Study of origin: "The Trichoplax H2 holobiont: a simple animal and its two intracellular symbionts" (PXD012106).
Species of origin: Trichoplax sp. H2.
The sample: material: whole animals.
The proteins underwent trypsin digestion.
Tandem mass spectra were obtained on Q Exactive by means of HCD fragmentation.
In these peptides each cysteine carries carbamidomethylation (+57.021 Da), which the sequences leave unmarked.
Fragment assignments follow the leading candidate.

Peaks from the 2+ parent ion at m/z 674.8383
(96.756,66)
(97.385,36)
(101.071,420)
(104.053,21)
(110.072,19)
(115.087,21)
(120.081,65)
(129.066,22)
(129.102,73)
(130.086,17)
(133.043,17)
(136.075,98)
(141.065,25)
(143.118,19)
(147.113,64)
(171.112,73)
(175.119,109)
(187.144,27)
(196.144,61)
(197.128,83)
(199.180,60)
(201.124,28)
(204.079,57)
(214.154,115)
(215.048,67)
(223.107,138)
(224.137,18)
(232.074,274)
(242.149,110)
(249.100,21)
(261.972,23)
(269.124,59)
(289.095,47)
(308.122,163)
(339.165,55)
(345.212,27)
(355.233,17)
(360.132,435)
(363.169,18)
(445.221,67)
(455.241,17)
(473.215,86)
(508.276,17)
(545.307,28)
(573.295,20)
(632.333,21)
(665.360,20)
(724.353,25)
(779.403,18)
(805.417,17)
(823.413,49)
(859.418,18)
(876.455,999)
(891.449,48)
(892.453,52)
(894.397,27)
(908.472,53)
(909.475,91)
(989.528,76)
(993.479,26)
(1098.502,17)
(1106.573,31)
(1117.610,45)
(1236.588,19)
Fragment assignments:
y1 +R: 175.119
y5: 545.307
y6 +S: 632.333
y7 +F: 779.403
y8 +P: 876.455
y9 +I: 989.528
y10 +Q: 1117.610
b2 +AC: 232.074
b3 +Q: 360.132
b4 +I: 473.215
y8-NH3: 859.418
a2: 204.079
a4: 445.221
internal-QI-CO: 214.154
internal-QI: 242.149
internal-CQ: 289.095
imm. Q: 101.071
imm. F: 120.081
imm. C(cam): 133.043
Interpretation: ACQIPFSPSSVR (99%)
Modifications: only the fixed ones; Elemental formula: C58H93N17O18S; From protein: Tripeptidyl-peptidase 2 (TRIADDRAFT_61672, B3SBM8); Protein positions: 531-542